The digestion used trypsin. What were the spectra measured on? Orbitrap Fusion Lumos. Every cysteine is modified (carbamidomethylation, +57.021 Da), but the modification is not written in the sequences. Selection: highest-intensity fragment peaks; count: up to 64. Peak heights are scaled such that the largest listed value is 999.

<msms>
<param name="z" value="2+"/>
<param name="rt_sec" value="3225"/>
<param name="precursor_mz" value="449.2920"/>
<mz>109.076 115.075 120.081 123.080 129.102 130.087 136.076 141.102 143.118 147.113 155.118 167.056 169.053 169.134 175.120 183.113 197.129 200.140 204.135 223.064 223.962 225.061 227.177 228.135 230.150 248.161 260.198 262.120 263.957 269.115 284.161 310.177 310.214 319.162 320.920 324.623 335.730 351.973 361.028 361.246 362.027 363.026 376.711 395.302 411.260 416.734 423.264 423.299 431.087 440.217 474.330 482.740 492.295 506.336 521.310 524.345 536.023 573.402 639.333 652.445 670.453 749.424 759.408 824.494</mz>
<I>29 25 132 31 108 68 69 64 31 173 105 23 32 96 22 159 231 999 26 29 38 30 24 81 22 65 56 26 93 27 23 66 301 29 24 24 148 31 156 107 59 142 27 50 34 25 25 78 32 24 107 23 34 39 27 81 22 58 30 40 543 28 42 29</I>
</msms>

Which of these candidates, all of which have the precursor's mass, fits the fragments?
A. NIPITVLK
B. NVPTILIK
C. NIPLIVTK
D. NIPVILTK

The answer is D, NIPVILTK. b and y ions with a match: 6 for A, 2 for B, 6 for C and 8 for D.

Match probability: 0.99
Fragment annotation: 200.140 a(2), 670.453 y(6), 310.214 int(IPV), 197.129 int(PV), 147.113 y(1), 335.730 y(6)^2, 129.102 y(1)-18, 474.330 y(4), 361.246 y(3), 169.134 int(PV-28), 228.135 b(2), 524.345 int(PVILT), 423.299 int(IPVI), 130.087 y(1)-17, 248.161 y(2), 573.402 y(5), 652.445 y(6)-18, 227.177 int(IL), 230.150 y(2)-18